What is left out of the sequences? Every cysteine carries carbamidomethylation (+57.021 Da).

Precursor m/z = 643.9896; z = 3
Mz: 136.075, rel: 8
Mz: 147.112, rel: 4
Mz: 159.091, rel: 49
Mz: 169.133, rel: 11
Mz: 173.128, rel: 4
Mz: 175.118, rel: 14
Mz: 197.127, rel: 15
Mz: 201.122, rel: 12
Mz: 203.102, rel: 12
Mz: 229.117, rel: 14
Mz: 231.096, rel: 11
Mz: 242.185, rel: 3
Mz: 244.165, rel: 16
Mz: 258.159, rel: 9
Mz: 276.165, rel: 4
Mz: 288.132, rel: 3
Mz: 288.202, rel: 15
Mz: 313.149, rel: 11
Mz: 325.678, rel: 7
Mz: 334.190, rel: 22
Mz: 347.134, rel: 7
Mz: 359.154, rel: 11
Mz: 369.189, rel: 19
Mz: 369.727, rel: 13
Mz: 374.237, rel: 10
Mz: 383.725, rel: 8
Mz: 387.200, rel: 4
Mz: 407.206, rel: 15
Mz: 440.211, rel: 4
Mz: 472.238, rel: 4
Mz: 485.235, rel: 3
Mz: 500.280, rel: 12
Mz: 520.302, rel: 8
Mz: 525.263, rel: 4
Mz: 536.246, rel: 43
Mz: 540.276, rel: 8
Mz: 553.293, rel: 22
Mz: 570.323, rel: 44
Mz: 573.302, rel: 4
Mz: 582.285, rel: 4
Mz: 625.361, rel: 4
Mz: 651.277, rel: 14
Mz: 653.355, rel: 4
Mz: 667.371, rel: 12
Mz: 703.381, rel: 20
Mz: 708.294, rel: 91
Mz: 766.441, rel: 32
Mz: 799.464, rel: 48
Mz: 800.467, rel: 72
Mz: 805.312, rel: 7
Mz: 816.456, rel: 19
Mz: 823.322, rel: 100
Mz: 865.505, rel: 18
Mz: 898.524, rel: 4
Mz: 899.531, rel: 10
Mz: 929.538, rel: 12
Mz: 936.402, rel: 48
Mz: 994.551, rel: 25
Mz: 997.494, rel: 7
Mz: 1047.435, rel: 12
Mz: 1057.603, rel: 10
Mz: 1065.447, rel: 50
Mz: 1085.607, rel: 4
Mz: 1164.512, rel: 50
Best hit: IKVDNPVVELDGDEMTR
Chance of being right: 0.99
Modified residues: none; Error: -2.3 ppm; Explained intensity: 60%; Bonds covered: 13 of 16; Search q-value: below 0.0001; Organism: Mytilus edulis; Observed mass: 1928.947 Da; Residues whose order the peaks leave open: I1-K2, V3-N5
Fragment matches:
internal-PV-CO	169.133
y1	175.118
internal-PV	197.127
internal-VE-CO	201.122
internal-VE	229.117
b2	242.185
y2	276.165
b6-NH3 2+	325.678
b6 2+	334.190
b7 2+	383.725
y3	407.206
y4	536.246
b5-NH3	553.293
b5	570.323
y5	651.277
b6	667.371
y6	708.294
b7	766.441
y7-H2O	805.312
y7	823.322
b8	865.505
y8	936.402
b9	994.551
y9-H2O	1047.435
y9	1065.447
y10	1164.512
Likely also present: TEQLISQMLPK [z=2] - y1 147.112, b2 231.096, y2 244.165, b3 359.154, b4 472.238, y6 703.381, y7 816.456, y8 929.538, y9 1057.603

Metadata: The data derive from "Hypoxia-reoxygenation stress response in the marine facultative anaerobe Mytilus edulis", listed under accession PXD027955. Organism: Mytilus edulis. Sample details: material: digestive gland mitochondria; extract: phosphoprotein enrichment; treatment: hypoxia-reoxygenation (10 min anoxia, 15 min reoxygenation). Digestion protease: trypsin. Tandem mass spectra were obtained on Q Exactive.